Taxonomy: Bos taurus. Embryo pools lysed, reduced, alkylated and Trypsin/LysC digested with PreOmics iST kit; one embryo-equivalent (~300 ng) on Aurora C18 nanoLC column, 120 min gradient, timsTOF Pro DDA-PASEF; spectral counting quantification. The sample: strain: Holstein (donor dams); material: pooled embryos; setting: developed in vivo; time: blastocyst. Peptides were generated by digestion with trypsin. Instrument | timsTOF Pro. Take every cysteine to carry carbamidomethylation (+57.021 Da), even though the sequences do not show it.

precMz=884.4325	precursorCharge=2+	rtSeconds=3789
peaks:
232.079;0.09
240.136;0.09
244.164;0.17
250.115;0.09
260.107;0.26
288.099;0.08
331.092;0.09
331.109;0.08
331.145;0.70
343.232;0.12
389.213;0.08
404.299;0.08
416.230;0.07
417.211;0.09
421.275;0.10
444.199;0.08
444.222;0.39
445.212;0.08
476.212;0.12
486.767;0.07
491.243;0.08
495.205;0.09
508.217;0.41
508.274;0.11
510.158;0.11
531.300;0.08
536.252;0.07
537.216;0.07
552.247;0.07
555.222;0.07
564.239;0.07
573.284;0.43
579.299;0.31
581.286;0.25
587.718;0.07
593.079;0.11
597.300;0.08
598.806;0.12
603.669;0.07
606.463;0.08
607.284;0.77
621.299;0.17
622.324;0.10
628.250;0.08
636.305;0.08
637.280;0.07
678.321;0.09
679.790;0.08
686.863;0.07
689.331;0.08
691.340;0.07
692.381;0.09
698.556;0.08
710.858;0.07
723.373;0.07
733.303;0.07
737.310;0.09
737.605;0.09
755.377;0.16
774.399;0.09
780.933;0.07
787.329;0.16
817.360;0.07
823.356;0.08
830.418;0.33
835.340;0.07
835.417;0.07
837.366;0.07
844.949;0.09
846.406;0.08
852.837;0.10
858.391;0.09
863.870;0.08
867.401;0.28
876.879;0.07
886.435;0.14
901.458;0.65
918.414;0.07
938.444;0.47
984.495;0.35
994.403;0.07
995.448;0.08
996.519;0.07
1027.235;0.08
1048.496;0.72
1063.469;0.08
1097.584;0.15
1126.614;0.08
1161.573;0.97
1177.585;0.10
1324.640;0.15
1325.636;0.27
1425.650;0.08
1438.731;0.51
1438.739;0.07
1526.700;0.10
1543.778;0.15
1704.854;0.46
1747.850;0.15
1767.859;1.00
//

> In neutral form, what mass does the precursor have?
Multiplying (m/z − 1.00728) by 2 gives a neutral mass of 1766.850 Da.

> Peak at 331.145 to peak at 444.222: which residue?
Peak-to-peak difference 113.077; matches leucine or isoleucine (L/I), residue mass 113.084.

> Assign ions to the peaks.
244.164 y2; 343.232 y3; 573.284 y5; 830.418 y8; 901.458 y9; 1048.496 y10; 1161.573 y11; 581.286 y11++; 1324.640 y12; 260.107 b2; 331.145 b3; 444.222 b4; 607.284 b5; 867.401 b7; 938.444 b8; 995.448 b9; 1425.650 b13; 755.377 y7-H2O; 984.495 y10-CH4SO; 1097.584 y11-CH4SO; 710.858 y13-NH3++; 1177.585 b11-H2O; 416.230 a4; 1767.859 parent; 508.217 internal-CALY

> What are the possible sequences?
VCALYIM(ox)AGTVDDVPK
Conf.: near certain